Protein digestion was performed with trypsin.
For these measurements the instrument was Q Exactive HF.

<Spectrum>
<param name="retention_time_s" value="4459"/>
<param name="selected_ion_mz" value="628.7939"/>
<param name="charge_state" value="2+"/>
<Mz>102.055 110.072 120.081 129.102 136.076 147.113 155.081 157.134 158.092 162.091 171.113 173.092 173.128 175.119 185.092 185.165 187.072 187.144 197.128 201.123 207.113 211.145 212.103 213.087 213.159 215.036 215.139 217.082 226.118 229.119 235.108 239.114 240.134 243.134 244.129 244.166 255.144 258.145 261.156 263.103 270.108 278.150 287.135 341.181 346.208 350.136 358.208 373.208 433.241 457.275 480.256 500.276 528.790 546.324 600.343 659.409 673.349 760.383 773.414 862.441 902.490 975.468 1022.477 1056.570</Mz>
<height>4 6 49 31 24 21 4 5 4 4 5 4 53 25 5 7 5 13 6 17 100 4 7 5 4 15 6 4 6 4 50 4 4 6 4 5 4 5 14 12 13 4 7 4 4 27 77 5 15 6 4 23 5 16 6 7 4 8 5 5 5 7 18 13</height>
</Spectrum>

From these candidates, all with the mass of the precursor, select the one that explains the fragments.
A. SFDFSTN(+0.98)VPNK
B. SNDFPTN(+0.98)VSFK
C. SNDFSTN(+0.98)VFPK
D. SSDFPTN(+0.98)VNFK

Candidate A. Count of matched b and y ions: 9 for A, 1 for B, 2 for C and 1 for D.

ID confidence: near certain, 98%
Annotated peaks: y1 = 147.113 | y2 = 261.156 | y3 = 358.208 | y4 = 457.275 | y6 = 673.349 | y7 = 760.383 | y9 = 1022.477 | b2 = 235.108 | b3 = 350.136 | y1-H2O = 129.102 | y2-NH3 = 244.129 | y3-NH3 = 341.181 | a2 = 207.113 | int. VP = 197.128 | int. PN = 212.103 | int. TN(+0.98) = 217.082 | int. FD = 263.103 | immonium F = 120.081